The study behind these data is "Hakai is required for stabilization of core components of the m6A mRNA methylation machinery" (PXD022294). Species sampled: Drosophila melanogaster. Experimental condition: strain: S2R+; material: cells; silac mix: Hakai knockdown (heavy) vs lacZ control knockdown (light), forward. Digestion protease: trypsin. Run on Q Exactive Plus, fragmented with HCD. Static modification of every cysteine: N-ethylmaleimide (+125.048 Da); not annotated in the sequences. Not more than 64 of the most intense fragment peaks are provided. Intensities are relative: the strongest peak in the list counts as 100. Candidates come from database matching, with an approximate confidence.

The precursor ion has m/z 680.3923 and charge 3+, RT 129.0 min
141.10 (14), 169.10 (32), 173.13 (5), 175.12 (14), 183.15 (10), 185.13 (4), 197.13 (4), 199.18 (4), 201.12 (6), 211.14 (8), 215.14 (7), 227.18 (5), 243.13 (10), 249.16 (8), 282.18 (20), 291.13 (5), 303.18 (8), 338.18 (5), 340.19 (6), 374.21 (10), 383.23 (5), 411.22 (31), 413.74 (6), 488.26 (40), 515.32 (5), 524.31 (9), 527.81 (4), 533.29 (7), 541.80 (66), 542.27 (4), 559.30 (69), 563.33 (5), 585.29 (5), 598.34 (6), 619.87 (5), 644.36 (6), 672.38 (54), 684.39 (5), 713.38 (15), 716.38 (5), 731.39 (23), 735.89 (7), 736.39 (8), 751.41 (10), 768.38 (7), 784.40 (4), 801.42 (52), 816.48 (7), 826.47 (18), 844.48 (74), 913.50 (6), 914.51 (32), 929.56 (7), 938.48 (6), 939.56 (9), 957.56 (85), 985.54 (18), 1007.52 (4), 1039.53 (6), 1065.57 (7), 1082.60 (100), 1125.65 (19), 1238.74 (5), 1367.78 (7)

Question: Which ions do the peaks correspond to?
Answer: y1 +R = 175.12, y2 +Q = 303.18, y3 +A = 374.21, y4 +N = 488.26, y5 +A = 559.30, y6 +L = 672.38, y7 +E = 801.42, y8 +L = 914.51, y9 +A = 985.54, y10 +P = 1082.60, y10^2 = 541.80, y11^2 +I = 598.34, b5 = 515.32, b6 +Q[+0.9840] = 644.36, b7 +S = 731.39, b8 +I = 844.48, b9 +I = 957.56, b10^2 +P = 527.81, b11 +A = 1125.65, b11^2 = 563.33, b12 +L = 1238.74, b12^2 = 619.87, b13 +E = 1367.78, b13^2 = 684.39, y5-NH3 = 542.27, y7-NH3 = 784.40, y10-NH3 = 1065.57, y10-NH3^2 = 533.29, b5-H2O^2 = 249.16, b7-H2O = 713.38, b8-H2O = 826.47, b8-H2O^2 = 413.74, b9-H2O = 939.56, a8 = 816.48, a9 = 929.56, internal PA-CO = 141.10, internal PA = 169.10, internal IS-CO = 173.13, internal IP-CO = 183.15, internal AL = 185.13, internal II-CO = 199.18, internal IS = 201.12, internal IP = 211.14, internal LE-CO = 215.14, internal II = 227.18, internal LE = 243.13, internal IPA = 282.18, internal PALE = 411.22, internal PALEL = 524.31

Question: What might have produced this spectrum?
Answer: KISSVQ[+0.9840]SIIPALELANAQR [99%]

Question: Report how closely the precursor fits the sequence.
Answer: From the calculated m/z, 680.3880, an error of +6.3 ppm follows.